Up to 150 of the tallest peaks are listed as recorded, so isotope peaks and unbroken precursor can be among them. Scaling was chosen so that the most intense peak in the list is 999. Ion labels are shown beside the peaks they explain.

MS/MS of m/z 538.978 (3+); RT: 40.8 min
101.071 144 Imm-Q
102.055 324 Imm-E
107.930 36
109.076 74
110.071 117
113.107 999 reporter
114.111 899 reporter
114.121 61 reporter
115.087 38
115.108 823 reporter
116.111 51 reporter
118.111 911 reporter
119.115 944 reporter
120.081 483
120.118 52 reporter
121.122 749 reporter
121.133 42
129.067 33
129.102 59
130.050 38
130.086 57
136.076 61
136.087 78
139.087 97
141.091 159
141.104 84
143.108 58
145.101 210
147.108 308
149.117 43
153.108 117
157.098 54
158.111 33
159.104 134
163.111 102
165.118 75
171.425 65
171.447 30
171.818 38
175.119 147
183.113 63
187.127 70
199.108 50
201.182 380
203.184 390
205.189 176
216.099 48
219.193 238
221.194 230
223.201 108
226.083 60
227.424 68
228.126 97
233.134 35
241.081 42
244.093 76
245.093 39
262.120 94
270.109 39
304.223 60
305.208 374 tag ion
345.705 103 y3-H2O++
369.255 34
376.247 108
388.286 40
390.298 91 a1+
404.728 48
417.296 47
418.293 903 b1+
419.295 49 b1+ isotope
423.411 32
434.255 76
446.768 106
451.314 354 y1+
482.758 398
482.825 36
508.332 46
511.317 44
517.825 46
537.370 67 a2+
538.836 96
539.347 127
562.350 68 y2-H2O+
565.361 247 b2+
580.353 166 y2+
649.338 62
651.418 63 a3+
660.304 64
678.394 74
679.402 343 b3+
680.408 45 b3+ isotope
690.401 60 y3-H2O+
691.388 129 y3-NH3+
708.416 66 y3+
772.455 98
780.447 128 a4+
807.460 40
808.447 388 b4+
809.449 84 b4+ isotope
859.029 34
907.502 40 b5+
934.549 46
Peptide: [iTRAQ8plex]-LFNEVQEK[iTRAQ8plex], 0.99
Calculated mass: 1613.9238 Da | Backbone bonds with an ion: 7 of 7 | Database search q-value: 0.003 | Species: Capra hircus | Order not shown by the fragments: none

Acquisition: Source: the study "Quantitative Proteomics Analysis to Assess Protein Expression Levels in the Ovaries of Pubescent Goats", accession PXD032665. Biological source: Capra hircus. Sample details: strain: Anhui white goat; material: ovary; itraq mix: prepubertal and pubertal ovaries. Cleavage enzyme: trypsin. Instrument of acquisition: Q Exactive HF.